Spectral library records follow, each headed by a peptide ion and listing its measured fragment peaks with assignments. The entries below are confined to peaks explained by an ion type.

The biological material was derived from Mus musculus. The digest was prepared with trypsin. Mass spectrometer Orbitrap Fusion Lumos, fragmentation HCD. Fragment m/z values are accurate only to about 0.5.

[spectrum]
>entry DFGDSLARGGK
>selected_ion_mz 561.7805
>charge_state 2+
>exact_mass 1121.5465
1) 129.10/16 (y1-H2O)
2) 147.11/12 (y1)
3) 187.11/10 (y2-NH3)
4) 235.07/54 (a2)
5) 244.14/11 (y3-NH3)
6) 263.04/15 (b2)
7) 320.22/19 (b3)
8) 430.77/36 (y9^2)
9) 488.34/14 (y5)
10) 504.43/100 (y10^2)
11) 552.98/26 (prec-H2O^2)
12) 601.56/17 (y6)
13) 688.44/14 (y7)
14) 706.42/9 (b7)
15) 803.40/15 (y8)
16) 844.42/6 (b8-H2O)
17) 860.42/38 (y9)
18) 861.39/19 (y9 iso1)
Certainty: 99%